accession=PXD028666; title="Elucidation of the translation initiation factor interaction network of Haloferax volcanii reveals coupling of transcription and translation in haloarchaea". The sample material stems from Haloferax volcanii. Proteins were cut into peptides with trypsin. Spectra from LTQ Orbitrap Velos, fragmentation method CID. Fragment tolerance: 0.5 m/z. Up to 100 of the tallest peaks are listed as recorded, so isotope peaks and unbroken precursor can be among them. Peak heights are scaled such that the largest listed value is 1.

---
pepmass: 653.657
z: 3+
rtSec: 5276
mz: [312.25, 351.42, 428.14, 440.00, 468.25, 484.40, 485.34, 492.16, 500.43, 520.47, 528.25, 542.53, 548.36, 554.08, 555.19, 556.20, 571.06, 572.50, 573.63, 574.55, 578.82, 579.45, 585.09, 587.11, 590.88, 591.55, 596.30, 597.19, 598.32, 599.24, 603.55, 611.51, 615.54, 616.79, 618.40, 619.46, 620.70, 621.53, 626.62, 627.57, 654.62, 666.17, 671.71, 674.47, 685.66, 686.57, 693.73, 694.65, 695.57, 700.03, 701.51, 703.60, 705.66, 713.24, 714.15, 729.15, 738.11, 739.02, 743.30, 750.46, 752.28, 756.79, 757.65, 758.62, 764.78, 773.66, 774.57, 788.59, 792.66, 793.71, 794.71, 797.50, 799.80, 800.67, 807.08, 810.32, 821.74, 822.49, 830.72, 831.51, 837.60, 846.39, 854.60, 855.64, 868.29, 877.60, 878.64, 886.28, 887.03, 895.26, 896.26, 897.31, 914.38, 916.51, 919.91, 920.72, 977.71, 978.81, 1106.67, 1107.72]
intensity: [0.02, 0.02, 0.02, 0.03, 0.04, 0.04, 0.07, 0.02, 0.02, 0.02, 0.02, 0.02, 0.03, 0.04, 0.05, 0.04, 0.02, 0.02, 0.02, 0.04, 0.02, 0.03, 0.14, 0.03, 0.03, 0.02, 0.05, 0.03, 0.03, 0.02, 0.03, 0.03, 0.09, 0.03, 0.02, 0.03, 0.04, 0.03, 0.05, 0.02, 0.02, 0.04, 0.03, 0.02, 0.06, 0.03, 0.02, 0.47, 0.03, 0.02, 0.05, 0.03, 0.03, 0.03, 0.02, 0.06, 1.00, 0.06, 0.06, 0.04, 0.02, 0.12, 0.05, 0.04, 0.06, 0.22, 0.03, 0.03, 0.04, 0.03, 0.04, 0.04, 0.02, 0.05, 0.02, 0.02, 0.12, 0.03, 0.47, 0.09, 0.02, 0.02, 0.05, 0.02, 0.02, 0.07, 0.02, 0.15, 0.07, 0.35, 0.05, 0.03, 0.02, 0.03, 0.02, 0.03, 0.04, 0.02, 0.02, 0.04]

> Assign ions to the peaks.
* 797.50 = y7
* 854.60 = y8
* 615.54 = y11(2+)
* 694.65 = y13(2+)
* 738.11 = y14(2+)
* 773.66 = y15(2+)
* 830.72 = y16(2+)
* 895.26 = y17(2+)
* 485.34 = b5
* 572.50 = b6
* 877.60 = b9
* 821.74 = y16-H2O(2+)
* 886.28 = y17-H2O(2+)
* 855.64 = y8 M+1
* 878.64 = b9 M+1

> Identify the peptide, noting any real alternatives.
GLENASGTFDIGGDLTVHR, confident

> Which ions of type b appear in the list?
b5, b6 and b9.